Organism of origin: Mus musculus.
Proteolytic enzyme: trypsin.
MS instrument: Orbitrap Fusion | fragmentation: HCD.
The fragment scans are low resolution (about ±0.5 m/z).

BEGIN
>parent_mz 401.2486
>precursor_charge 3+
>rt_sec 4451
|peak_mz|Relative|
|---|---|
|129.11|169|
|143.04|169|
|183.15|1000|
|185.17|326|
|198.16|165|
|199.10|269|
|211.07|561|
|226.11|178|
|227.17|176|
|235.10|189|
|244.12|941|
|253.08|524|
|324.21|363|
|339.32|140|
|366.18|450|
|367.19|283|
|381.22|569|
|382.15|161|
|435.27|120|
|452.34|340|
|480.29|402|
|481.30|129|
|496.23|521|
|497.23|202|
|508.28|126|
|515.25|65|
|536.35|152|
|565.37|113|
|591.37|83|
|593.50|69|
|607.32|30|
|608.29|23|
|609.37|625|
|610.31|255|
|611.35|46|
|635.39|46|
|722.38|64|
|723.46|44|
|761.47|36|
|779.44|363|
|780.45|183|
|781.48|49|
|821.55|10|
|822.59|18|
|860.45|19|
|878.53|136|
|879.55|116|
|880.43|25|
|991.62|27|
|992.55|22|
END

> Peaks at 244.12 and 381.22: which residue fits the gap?
The separation is 137.10, consistent with histidine (H) at residue mass 137.06.

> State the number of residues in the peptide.
Residue count: 11.

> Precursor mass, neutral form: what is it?
Multiplying (m/z − 1.00728) by 3 gives a neutral mass of 1200.724 Da.

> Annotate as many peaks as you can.
244.12 y2 +PK, 381.22 y3 +H, 607.32 y5 +II, 991.62 y9, 496.23 y9++, 211.07 b2 +IP, 821.55 b8, 129.11 y1-H2O, 226.11 y2-H2O, 183.15 a2, 382.15 y3 isotope

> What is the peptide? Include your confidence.
1. IPVGDIIIHPK, probability 0.95

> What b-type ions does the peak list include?
b2 and b8.